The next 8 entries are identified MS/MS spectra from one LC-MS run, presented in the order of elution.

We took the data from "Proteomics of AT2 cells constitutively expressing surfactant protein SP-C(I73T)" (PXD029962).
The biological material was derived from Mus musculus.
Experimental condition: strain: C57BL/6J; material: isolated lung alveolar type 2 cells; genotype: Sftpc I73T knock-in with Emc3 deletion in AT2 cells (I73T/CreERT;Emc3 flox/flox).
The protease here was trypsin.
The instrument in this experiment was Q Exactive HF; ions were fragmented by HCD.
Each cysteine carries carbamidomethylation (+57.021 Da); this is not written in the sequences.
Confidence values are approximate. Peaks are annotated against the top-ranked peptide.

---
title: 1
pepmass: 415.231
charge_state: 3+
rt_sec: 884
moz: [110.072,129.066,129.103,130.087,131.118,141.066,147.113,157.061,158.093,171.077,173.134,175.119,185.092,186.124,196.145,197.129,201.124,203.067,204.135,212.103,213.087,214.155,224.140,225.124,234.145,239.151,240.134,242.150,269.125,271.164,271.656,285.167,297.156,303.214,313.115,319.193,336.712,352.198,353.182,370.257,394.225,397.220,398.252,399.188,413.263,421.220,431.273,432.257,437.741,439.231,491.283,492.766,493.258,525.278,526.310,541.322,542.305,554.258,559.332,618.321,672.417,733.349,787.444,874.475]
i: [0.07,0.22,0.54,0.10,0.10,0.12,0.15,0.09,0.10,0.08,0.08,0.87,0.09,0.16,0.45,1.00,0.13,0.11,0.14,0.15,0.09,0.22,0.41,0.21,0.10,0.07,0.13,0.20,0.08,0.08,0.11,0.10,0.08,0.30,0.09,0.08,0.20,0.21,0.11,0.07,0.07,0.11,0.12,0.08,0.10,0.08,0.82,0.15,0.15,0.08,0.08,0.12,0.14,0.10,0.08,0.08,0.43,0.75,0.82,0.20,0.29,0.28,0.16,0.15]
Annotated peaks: 158.093 -> y1-NH3, 175.119 -> y1, 203.067 -> int(SD), 214.155 -> a2, 224.140 -> b2-H2O, 225.124 -> b2-NH3, 242.150 -> b2, 271.656 -> y4-NH3^2, 303.214 -> y2, 336.712 -> y5^2, 352.198 -> b3-H2O, 353.182 -> b3-NH3, 394.225 -> y6^2, 413.263 -> y3-H2O, 431.273 -> y3, 437.741 -> y7^2, 439.231 -> b4-H2O, 492.766 -> y8-H2O^2, 493.258 -> y8-NH3^2, 541.322 -> y4-H2O, 542.305 -> y4-NH3, 554.258 -> b5-H2O, 559.332 -> y4, 672.417 -> y5, 787.444 -> y6, 874.475 -> y7
Best match: QLQSDLQQKR (high, 99%)
PTMs: none
Theoretical neutral mass: 1242.6680 Da
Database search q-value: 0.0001
Order not fixed by the main ion series: Q1-L2

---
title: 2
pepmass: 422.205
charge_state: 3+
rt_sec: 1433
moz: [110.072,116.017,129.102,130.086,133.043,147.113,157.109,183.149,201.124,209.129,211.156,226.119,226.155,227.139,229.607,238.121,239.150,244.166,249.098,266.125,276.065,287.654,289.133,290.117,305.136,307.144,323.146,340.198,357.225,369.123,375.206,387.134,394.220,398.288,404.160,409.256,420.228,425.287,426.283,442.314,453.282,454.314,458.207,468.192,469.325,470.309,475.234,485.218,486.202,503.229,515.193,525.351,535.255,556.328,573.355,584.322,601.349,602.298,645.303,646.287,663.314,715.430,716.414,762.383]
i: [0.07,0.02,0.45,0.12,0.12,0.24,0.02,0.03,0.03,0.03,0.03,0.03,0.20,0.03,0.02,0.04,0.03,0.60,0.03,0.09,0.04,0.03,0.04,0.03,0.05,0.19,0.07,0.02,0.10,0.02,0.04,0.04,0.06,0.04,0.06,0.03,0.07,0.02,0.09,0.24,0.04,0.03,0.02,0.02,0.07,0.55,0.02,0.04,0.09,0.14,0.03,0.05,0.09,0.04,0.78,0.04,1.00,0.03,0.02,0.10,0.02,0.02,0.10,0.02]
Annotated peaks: 129.102 -> y1-H2O, 130.086 -> y1-NH3, 133.043 -> a1, 147.113 -> y1, 276.065 -> b2, 289.133 -> y2-H2O, 290.117 -> y2-NH3, 307.144 -> y2, 387.134 -> b3-NH3, 404.160 -> b3, 420.228 -> y3, 475.234 -> a4, 485.218 -> b4-H2O, 486.202 -> b4-NH3, 503.229 -> b4, 535.255 -> y4, 602.298 -> b5, 645.303 -> y5-H2O, 646.287 -> y5-NH3, 663.314 -> y5, 762.383 -> y6
Best match: CDKVVQDLCK (high, 99%)
PTMs: only the fixed ones
Theoretical neutral mass: 1263.5951 Da
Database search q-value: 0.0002
Order not fixed by the main ion series: C1-D2
Another precursor seems to contribute: RVTIMPK, 2+, precursor 422.76. Ions: 244.166 -> y2, 357.225 -> b3, 375.206 -> y3, 470.309 -> b4, 601.349 -> b5

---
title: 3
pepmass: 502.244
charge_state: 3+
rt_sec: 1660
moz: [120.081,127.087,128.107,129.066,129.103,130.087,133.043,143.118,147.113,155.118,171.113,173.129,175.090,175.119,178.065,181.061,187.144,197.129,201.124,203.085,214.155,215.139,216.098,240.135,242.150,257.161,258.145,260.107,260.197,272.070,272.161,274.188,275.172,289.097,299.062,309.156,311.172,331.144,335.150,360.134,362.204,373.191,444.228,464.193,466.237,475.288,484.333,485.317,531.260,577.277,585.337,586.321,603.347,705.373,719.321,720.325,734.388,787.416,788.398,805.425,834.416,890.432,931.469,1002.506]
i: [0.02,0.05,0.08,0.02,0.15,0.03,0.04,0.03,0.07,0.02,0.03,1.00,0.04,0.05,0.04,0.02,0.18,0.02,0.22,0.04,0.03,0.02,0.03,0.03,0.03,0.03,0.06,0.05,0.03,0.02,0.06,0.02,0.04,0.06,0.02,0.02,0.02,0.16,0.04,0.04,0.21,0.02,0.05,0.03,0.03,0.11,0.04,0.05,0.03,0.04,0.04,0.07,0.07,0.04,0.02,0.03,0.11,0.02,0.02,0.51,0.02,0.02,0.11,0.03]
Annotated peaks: 133.043 -> imm. C(cam), 175.119 -> y1, 187.144 -> a2, 197.129 -> b2-H2O, 215.139 -> b2, 335.150 -> y2, 464.193 -> y3, 466.237 -> y7^2, 577.277 -> y4, 705.373 -> y5, 834.416 -> y6, 931.469 -> y7, 1002.506 -> y8
Best match: TLCQAPEKIECR (fairly high, 90%)
PTMs: only the fixed ones
Theoretical neutral mass: 1503.7174 Da
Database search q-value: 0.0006
Order not fixed by the main ion series: T1-L2, C3-Q4

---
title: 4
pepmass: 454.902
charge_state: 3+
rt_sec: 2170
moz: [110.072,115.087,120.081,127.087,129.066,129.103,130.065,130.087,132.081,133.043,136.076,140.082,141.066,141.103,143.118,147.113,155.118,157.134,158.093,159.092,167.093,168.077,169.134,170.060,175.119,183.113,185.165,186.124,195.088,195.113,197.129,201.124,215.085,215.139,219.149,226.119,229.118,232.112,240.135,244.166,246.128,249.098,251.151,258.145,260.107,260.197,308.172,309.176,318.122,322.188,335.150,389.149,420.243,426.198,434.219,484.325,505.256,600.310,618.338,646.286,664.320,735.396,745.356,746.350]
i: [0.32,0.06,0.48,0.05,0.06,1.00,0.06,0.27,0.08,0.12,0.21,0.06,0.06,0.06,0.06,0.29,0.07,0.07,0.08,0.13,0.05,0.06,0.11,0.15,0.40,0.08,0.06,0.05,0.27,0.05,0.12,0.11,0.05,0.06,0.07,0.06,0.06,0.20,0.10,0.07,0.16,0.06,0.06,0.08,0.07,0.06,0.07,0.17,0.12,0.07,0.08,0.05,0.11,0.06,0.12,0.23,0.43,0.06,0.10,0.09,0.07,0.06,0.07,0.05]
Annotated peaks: 133.043 -> a1, 158.093 -> y1-NH3, 168.077 -> y2^2, 175.119 -> y1, 232.112 -> a2, 260.107 -> b2, 318.122 -> y2-NH3, 335.150 -> y2, 389.149 -> b3, 434.219 -> y3, 505.256 -> y4, 618.338 -> y5, 646.286 -> b5, 745.356 -> b6
Best match: CVEKEVIAVCR (high, 99%)
PTMs: only the fixed ones
Theoretical neutral mass: 1361.6795 Da
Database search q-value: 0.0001
Order not fixed by the main ion series: C1-V2, K4-E5

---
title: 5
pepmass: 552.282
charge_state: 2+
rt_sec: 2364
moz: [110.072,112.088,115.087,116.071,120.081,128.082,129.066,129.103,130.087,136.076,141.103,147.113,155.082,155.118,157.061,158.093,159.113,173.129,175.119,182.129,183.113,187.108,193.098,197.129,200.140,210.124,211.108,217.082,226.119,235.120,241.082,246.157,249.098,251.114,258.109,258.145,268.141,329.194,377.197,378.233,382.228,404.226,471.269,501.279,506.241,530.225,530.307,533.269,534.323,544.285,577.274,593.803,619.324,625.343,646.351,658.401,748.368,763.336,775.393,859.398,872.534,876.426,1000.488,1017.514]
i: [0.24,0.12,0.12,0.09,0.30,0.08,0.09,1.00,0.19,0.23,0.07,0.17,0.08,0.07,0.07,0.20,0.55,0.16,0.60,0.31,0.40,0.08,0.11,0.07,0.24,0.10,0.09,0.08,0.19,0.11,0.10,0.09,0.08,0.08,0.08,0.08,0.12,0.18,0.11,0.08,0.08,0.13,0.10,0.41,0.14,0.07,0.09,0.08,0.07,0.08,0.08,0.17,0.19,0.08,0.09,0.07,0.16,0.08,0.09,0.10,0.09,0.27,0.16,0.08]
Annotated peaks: 112.088 -> imm. R-NH3, 158.093 -> y1-NH3, 175.119 -> y1, 200.140 -> a2, 210.124 -> b2-H2O, 211.108 -> b2-NH3, 246.157 -> y2, 377.197 -> y3, 506.241 -> y4, 619.324 -> y5, 748.368 -> y6, 859.398 -> y7-NH3, 876.426 -> y7
Best match: QVQELEMAR (high, 99%)
PTMs: none
Theoretical neutral mass: 1102.5441 Da
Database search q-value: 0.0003
Order not fixed by the main ion series: Q1-V2

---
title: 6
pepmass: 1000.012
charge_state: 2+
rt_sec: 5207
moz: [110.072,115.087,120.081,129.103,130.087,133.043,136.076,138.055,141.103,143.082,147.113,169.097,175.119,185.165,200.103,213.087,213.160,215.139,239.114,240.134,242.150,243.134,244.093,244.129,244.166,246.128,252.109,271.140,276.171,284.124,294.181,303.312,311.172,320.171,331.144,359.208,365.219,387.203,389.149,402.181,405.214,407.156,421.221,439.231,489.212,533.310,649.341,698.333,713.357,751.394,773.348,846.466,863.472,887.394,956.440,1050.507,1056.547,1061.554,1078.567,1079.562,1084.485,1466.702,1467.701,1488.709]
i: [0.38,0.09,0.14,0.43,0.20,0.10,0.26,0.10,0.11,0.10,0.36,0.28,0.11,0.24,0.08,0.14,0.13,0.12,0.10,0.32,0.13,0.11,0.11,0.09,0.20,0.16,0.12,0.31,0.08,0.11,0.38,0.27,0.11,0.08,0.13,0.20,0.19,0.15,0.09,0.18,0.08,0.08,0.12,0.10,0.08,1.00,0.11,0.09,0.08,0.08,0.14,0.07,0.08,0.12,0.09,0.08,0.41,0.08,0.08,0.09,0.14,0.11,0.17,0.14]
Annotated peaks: 110.072 -> imm. H, 115.087 -> a2, 120.081 -> imm. F, 129.103 -> y1-H2O, 130.087 -> y1-NH3, 133.043 -> imm. C(cam), 143.082 -> b2, 147.113 -> y1, 240.134 -> int(PAA), 242.150 -> int(IGA), 271.140 -> b3, 276.171 -> y2-H2O, 284.124 -> int(DPA), 294.181 -> y2, 365.219 -> y3, 387.203 -> int(PAAF), 389.149 -> int(CLD), 402.181 -> int(GACL), 439.231 -> int(HTLS), 533.310 -> y5, 649.341 -> b7, 863.472 -> b9, 1078.567 -> b12, 1079.562 -> b12+i, 1466.702 -> b15, 1467.701 -> b15+i
Best match: AAQIGAHTLSGACLDPAAFK (fairly high, 90%)
PTMs: only the fixed ones
Theoretical neutral mass: 1997.9993 Da
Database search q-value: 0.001
Order not fixed by the main ion series: I4-H7, T8-L9, S10-A12, C13-D15, P16-A17

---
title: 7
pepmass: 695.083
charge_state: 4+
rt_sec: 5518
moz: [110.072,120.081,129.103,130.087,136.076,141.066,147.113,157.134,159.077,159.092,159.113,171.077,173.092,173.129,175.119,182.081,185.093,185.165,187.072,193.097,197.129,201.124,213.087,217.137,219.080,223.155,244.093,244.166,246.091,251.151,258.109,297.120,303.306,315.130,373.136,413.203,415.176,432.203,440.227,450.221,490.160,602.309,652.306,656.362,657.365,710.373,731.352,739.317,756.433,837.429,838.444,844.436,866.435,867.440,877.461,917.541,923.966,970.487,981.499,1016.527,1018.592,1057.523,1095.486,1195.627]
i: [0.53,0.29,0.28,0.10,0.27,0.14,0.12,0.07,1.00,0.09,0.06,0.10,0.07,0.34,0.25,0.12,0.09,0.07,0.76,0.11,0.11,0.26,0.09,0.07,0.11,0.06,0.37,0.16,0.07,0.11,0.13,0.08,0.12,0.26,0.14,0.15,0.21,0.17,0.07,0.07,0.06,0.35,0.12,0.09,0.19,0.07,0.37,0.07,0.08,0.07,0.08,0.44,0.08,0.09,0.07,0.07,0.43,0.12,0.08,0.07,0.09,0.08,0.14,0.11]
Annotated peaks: 110.072 -> imm. H, 159.077 -> a2, 175.119 -> y1, 185.093 -> int(PD-CO), 187.072 -> b2, 213.087 -> int(PD), 223.155 -> int(IH-CO), 244.093 -> int(NE), 246.091 -> int(MN), 251.151 -> int(IH), 258.109 -> b3, 297.120 -> int(NEA-H2O), 315.130 -> int(NEA), 373.136 -> b4, 415.176 -> y3-NH3, 432.203 -> y3, 440.227 -> int(PGER), 490.160 -> int(DMNE), 602.309 -> y5, 652.306 -> int(PGERPD), 731.352 -> y6, 844.436 -> y7, 866.435 -> y15-H2O^2, 923.966 -> y16^2, 981.499 -> y8, 1195.627 -> y10
Best match: DAADMNEALPGERPDTIHLEGLPCR (fairly high, 90%)
PTMs: only the fixed ones
Theoretical neutral mass: 2776.2909 Da
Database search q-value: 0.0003
Order not fixed by the main ion series: D1-A2, M5-L9, P10-D15, T16-I17, G21-L22, P23-C24

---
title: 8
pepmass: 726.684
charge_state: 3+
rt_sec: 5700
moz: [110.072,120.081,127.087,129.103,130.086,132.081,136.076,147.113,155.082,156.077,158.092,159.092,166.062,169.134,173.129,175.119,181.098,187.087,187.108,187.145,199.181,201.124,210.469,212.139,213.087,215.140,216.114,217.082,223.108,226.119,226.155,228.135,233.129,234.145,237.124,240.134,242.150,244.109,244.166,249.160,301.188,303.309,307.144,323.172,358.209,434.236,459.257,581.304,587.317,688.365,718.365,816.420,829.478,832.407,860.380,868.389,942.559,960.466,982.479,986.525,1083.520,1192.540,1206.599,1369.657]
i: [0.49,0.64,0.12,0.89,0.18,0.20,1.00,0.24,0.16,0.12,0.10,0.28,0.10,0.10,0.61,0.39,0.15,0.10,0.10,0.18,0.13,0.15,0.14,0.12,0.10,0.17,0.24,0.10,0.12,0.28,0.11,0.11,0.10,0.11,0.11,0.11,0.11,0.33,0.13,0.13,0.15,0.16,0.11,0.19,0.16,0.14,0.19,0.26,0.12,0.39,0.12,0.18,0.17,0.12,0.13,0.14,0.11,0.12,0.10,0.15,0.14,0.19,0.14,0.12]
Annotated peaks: 120.081 -> imm. F, 129.103 -> y1-H2O, 130.086 -> y1-NH3, 136.076 -> imm. Y, 147.113 -> y1, 159.092 -> imm. W, 216.114 -> a2, 226.155 -> y2-H2O, 244.109 -> b2, 244.166 -> y2, 301.188 -> y3, 323.172 -> int(PPQ), 358.209 -> y4, 459.257 -> y5, 587.317 -> y6, 688.365 -> y7, 816.420 -> y8, 986.525 -> y10
Best match: GWNDPPQFSYGLQTQTGGPK (high, 99%)
PTMs: none
Theoretical neutral mass: 2177.0178 Da
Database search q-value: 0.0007
Order not fixed by the main ion series: G1-W2, N3-Y10, G11-L12